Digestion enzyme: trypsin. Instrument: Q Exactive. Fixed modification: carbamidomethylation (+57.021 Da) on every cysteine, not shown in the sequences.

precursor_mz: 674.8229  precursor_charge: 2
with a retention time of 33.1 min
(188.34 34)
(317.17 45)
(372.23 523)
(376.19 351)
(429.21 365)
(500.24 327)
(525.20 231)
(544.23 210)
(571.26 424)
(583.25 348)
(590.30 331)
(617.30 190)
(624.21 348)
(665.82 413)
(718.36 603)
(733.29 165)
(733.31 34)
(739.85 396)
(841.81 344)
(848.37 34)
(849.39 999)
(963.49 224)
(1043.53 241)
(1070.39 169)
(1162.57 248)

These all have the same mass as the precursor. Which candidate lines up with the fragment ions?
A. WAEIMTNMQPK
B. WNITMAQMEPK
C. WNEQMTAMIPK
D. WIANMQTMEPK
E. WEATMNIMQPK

Answer: A
The b and y ion matches total 6 for A, 1 for B, 1 for C, 1 for D and 3 for E.

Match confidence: near certain, 99%
Explained peaks: 849.39 [y7] | 718.36 [y6] | 372.23 [y3] | 665.82 [parent-H2O++] | 500.24 [b4] | 1162.57 [y10] | 617.30 [y5]